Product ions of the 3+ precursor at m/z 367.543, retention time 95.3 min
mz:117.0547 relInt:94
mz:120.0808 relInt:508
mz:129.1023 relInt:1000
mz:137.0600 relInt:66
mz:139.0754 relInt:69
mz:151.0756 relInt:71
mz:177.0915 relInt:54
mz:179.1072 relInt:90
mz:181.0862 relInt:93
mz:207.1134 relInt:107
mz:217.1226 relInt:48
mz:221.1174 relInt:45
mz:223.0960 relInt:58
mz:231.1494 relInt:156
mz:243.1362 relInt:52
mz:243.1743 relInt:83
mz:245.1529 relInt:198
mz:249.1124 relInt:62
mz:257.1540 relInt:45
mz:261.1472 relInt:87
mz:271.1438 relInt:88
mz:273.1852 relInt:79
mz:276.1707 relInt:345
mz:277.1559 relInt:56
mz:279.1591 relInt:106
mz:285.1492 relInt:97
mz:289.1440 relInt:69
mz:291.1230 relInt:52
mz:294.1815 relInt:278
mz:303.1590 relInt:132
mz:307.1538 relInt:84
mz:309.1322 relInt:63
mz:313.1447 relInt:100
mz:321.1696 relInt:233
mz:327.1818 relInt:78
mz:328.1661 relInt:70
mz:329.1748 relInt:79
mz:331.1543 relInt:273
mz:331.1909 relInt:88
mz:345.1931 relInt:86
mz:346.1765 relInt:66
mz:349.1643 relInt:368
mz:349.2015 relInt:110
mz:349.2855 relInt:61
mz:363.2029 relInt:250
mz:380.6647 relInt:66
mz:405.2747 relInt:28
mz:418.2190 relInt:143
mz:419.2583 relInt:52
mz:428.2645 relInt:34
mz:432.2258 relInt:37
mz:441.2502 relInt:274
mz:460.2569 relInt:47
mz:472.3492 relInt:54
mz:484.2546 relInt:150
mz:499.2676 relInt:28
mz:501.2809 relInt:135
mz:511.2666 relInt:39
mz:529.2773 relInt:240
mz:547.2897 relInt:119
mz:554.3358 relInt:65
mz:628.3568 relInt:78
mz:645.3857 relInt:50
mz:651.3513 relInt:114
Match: KSFPSIFKF
Certainty: 99%
Mods: none; Share of listed intensity explained: 29%; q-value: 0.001; Source protein: Cotranscriptional regulator ARB2A (ARB2A, Q8WUF8); Taxon: Homo sapiens; Residues the ladder does not order: K1-F3, K8-F9
Identified fragments: 120.0808 = imm(F), 276.1707 = y(2)-H2O+, 277.1559 = y(2)-NH3+, 294.1815 = y(2)+, 345.1931 = b(3)-H2O+, 346.1765 = b(3)-NH3+, 363.2029 = b(3)+, 441.2502 = y(3)+, 460.2569 = b(4)+, 529.2773 = b(5)-H2O+, 547.2897 = b(5)+, 554.3358 = y(4)+

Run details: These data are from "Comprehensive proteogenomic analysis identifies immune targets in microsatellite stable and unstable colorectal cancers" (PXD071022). In terms of species, the sample is from Homo sapiens. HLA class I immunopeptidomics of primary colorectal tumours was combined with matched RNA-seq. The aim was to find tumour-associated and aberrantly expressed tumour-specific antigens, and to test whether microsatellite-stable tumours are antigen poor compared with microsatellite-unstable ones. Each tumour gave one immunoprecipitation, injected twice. Sample conditions: material: primary tumor tissue (colon); clinical group: colorectal adenocarcinoma; extract: HLA class I peptides (W6/32 immunoprecipitation). Protease digestion: not performed. Tandem mass spectra were obtained on Orbitrap Ascend.